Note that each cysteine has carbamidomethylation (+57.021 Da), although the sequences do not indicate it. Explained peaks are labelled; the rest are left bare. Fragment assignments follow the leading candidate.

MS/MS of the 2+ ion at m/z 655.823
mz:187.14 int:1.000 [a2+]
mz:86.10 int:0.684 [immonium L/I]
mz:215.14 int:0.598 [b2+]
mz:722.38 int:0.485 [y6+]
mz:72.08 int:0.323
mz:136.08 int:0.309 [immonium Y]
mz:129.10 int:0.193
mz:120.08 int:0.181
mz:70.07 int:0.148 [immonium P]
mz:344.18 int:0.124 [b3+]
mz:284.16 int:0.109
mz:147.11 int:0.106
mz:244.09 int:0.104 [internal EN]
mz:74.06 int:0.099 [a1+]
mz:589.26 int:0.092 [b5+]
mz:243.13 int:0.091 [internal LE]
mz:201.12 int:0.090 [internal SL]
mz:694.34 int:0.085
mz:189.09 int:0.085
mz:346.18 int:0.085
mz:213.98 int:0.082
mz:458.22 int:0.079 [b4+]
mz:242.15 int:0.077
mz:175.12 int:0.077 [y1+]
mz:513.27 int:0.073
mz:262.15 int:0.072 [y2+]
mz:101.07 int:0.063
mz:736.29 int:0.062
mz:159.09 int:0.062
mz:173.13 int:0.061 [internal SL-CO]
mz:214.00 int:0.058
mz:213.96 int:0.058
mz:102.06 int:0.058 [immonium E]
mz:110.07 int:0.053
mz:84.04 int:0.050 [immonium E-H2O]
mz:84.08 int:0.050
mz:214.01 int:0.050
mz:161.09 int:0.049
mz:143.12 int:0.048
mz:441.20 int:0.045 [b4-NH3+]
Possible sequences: {"TLENMPYSLSR": "99%"}
Formula: C56H91N15O19S | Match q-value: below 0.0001 | From protein: Calcineurin-like phosphoesterase domain-containing protein (CNAG_04782, J9VXV9) | Location: 455-465 | Species: Cryptococcus neoformans | Neutral mass: 1309.631 Da | Order taken from the database: T1-L2, P6-L9

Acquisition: Organism: Cryptococcus neoformans VNI. Conditions of this sample: strain: clinical isolate 2807 (VNI); material: cytoplasmic protein extract of yeast cells; medium: minimal medium. Digestion protease: trypsin. The experiment used Q Exactive HF as its mass spectrometer.